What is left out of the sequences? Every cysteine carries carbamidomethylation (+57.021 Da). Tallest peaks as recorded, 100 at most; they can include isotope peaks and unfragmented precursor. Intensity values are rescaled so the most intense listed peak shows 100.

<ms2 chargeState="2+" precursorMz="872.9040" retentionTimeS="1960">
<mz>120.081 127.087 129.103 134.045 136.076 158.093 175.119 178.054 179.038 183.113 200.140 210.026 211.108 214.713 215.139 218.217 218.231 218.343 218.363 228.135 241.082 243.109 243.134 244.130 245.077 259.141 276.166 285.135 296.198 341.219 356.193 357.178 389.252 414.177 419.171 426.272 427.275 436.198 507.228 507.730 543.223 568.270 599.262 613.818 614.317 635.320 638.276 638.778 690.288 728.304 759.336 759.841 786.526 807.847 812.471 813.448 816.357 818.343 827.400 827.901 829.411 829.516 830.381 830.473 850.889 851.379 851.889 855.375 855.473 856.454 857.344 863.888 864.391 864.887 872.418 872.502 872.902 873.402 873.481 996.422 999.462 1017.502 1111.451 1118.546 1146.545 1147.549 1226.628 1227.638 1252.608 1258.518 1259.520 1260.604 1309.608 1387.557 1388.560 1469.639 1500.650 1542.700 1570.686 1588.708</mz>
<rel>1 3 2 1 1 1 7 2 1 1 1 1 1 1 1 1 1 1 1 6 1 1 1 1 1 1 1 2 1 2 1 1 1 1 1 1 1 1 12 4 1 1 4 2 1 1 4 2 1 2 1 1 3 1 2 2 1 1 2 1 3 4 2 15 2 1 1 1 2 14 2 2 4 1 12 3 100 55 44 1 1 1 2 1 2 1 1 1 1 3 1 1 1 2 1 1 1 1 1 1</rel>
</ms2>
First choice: LNLEFDREEYCTR, probability 0.99
Modifications: only the fixed ones | Calculated monoisotopic mass: 1743.7886 Da | Precursor mass error: +2.8 ppm | Bonds covered: 11 of 12 | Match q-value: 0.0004 | Protein match: Transcription termination factor Rho (rho, A0A0S4KMY4) | Location: 153-165 | Neutral mass: 1743.793 Da | Residues the ladder does not order: F5-D6
Peak labels:
imm. F	120.08
imm. Y	136.08
y1-NH3	158.09
y1	175.12
a2	200.14
b2-NH3	211.11
int(LE-CO)	215.14
b2	228.14
int(LE)	243.13
y2-NH3	259.14
y2	276.17
b3	341.22
int(NLE)	357.18
y3-NH3	419.17
y3	436.20
y7^2	507.23
y7^2 isotope	507.73
y4	599.26
y9^2	638.28
y9^2 isotope	638.78
y5	728.30
y11^2	759.34
y11^2 isotope	759.84
y12-NH3^2	807.85
y12^2	816.36
y6	857.34
p-NH3^2	864.39
p-NH3^2 isotope	864.89
p^2	872.90
p^2 isotope	873.40
y7-NH3	996.42
b8	1017.50
y8-NH3	1111.45
a9	1118.55
b9	1146.55
b9 isotope	1147.55
y9-NH3	1258.52
y9-NH3 isotope	1259.52
b10	1309.61
y10-NH3	1387.56
y10-NH3 isotope	1388.56
b11	1469.64
y11-NH3	1500.65
a12	1542.70
b12	1570.69

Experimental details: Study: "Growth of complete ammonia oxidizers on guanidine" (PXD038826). Organism: Candidatus Nitrospira inopinata. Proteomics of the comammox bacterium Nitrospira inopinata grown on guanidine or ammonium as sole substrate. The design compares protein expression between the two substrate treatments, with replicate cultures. Peptides were produced with trypsin as the protease. Run on Q Exactive HF, fragmented with HCD.